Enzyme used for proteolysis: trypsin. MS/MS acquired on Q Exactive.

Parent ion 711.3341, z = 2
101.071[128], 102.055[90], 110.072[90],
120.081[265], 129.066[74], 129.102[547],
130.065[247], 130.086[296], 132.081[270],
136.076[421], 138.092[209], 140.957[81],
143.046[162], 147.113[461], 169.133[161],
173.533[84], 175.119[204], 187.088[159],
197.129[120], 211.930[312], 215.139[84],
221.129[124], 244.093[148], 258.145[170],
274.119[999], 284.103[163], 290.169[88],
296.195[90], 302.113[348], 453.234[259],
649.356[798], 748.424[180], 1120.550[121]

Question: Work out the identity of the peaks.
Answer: 147.11 = y1 +K | 290.17 = y2 +E(me) | 453.23 = y3 +Y | 649.36 = y5 +PV | 748.42 = y6 +V | 1120.55 = y9 +DQE | 302.11 = b2 +DW | 129.10 = y1-H2O | 130.09 = y1-NH3 | 284.10 = b2-H2O | 274.12 = a2 | 169.13 = internal-VP-CO | 197.13 = internal-VP | 244.09 = internal-DQ | 296.20 = internal-VPV | 101.07 = immonium Q | 102.06 = immonium E | 136.08 = immonium Y

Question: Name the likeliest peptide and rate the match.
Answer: DWDQEVPVYE(me)K
Certainty: 90%

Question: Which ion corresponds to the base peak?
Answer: The peak at m/z 274.119 belongs to a2, i.e. the first 2 residues (DW), charge 1+, minus CO.

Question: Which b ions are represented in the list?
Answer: b2.

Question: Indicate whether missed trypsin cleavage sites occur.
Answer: It has none.

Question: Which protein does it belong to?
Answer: Transketolase (tkt, P45694), residues 340 to 350.